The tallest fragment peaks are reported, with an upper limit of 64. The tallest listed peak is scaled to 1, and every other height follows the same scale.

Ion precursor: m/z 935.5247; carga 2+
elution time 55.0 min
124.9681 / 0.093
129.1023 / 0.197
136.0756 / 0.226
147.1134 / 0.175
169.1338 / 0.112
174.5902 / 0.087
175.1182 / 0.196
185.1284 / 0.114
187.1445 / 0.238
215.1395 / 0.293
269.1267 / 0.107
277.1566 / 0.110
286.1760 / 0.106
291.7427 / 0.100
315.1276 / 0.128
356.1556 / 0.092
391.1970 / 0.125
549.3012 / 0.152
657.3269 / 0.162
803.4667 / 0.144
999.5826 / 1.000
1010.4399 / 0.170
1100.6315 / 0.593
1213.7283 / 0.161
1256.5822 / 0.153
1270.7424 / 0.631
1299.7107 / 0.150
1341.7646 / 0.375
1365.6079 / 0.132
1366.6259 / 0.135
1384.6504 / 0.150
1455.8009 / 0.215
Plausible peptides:
- TLAENAGLTPISVVTDLR (very high, 99%)
PTMs: none; Precursor mass error: +7.5 ppm; Bond coverage: 9 of 17; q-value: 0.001; Specificity: one end was not made by the enzyme
Peak annotations:
124.9681 / 0.093 "unassigned"
129.1023 / 0.197 "unassigned"
136.0756 / 0.226 "unassigned"
147.1134 / 0.175 "unassigned"
169.1338 / 0.112 "unassigned"
174.5902 / 0.087 "unassigned"
175.1182 / 0.196 "y1+"
185.1284 / 0.114 "internal LA"
187.1445 / 0.238 "a2+"
215.1395 / 0.293 "b2+"
269.1267 / 0.107 "unassigned"
277.1566 / 0.110 "unassigned"
286.1760 / 0.106 "b3+"
291.7427 / 0.100 "unassigned"
315.1276 / 0.128 "internal AEN"
356.1556 / 0.092 "unassigned"
391.1970 / 0.125 "unassigned"
549.3012 / 0.152 "unassigned"
657.3269 / 0.162 "b7+"
803.4667 / 0.144 "unassigned"
999.5826 / 1.000 "y9+"
1010.4399 / 0.170 "unassigned"
1100.6315 / 0.593 "y10+"
1213.7283 / 0.161 "y11+"
1256.5822 / 0.153 "unassigned"
1270.7424 / 0.631 "y12+"
1299.7107 / 0.150 "unassigned"
1341.7646 / 0.375 "y13+"
1365.6079 / 0.132 "unassigned"
1366.6259 / 0.135 "unassigned"
1384.6504 / 0.150 "unassigned"
1455.8009 / 0.215 "y14+"

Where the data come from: Sample details: organism: Turritopsis sp; material: early stolon; treatment: mechanical injury. For digestion, trypsin was used. Spectra were recorded on LTQ Orbitrap using HCD fragmentation.